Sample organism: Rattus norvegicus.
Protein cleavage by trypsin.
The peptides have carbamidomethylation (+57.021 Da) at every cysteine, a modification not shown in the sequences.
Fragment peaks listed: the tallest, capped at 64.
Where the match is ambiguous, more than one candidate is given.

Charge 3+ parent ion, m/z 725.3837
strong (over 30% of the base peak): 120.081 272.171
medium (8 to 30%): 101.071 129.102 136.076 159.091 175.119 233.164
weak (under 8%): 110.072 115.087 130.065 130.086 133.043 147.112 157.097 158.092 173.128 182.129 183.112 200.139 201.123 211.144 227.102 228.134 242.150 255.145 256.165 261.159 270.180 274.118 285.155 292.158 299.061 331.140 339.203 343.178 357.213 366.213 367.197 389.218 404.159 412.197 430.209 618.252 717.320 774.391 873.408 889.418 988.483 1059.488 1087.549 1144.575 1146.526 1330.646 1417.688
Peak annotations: 175.119 -> y1 +R | 272.171 -> y2 +P | 774.391 -> y6 | 889.418 -> y7 +D | 988.483 -> y8 +V | 1087.549 -> y9 +V | 1144.575 -> y10 +G | 1330.646 -> y11 +W | 1417.688 -> y12 +S | 261.159 -> b2 +FI | 389.218 -> b3 +Q | 158.092 -> y1-NH3 | 255.145 -> y2-NH3 | 233.164 -> a2 | 129.102 -> int. VG-CO | 157.097 -> int. VG | 173.128 -> int. IS-CO | 183.112 -> int. IS-H2O | 200.139 -> int. QV-CO | 201.123 -> int. IS | 228.134 -> int. QV | 242.150 -> int. IQ | 256.165 -> int. VGV | 270.180 -> int. GVI | 274.118 -> int. SW | 285.155 -> int. QVG | 331.140 -> int. SWG | 343.178 -> int. WGV | 357.213 -> int. GVIS | 404.159 -> int. CKD | 430.209 -> int. SWGV | 101.071 -> immonium Q | 120.081 -> immonium F | 133.043 -> immonium C(cam) | 159.091 -> immonium W
Best match: FIQVGVISWGVVDVCKDPR
Certainty: high
Modified residues: only the fixed ones | Formula: C99H156N26O27S | Calculated mass: 2173.1354 Da | Precursor mass error: -2.8 ppm | Bond coverage: 11 of 18 | Neutral mass: 2173.129 Da | Order not fixed by the main ion series: F1-I2, V4-I7, V14-D17